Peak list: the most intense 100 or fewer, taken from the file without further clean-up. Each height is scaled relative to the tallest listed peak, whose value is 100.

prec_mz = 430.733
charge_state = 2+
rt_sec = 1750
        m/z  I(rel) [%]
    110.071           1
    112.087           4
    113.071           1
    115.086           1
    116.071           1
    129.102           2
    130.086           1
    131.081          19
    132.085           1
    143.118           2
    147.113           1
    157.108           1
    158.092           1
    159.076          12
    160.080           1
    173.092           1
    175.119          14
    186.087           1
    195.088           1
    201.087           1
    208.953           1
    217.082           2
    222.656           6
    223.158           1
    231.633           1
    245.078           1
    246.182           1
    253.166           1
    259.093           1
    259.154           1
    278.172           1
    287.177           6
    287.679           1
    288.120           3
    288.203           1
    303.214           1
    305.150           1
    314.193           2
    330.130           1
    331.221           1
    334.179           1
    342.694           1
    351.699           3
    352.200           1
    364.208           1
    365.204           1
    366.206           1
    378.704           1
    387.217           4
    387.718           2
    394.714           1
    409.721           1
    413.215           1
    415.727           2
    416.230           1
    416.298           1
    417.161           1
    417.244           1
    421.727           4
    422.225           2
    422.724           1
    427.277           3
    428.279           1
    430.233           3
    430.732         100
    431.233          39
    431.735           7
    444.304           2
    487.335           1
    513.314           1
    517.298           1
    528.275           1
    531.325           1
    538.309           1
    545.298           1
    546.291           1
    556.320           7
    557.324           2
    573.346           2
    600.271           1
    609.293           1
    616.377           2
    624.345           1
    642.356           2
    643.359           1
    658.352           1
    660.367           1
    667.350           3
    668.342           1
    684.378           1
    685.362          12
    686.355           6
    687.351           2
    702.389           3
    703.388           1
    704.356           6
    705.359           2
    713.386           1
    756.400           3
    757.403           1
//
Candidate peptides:
1. SAEELRR (99%)
Theoretical neutral mass: 859.4512 Da; Share of listed intensity explained: 79%; Bonds covered: 6 of 6; Observed mass: 859.451 Da
Explained peaks: 175.119 (y1); 331.221 (y2); 444.304 (y3); 573.346 (y4); 287.177 (y4^2); 702.389 (y5); 351.699 (y5^2); 387.217 (y6^2); 159.076 (b2); 288.120 (b3); 417.161 (b4); 157.108 (y1-18); 158.092 (y1-17); 314.193 (y2-17); 427.277 (y3-17); 556.320 (y4-17); 278.172 (y4-18^2); 684.378 (y5-18); 685.362 (y5-17); 342.694 (y5-18^2); 756.400 (y6-17); 378.704 (y6-17^2); 668.342 (b6-18); 131.081 (a2); 421.727 (precursor-18^2); 430.732 (precursor^2); 173.092 (internal-AE-28); 201.087 (internal-AE); 259.093 (internal-EE); 330.130 (internal-AEE); 528.275 (internal-EELR); 112.087 (immonium R-17); 132.085 (a2 13C); 160.080 (b2 13C); 287.679 (y4^2 13C); 352.200 (y5^2 13C); 387.718 (y6^2 13C); 422.225 (precursor-18^2 13C); 422.724 (precursor-18^2 13C2); 428.279 (y3-17 13C); 431.233 (precursor^2 13C); 431.735 (precursor^2 13C2); 557.324 (y4-17 13C); 703.388 (y5 13C); 757.403 (y6-17 13C)

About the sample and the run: The sample was digested using trypsin. The instrument was Orbitrap Exploris 480, and the fragmentation method was HCD.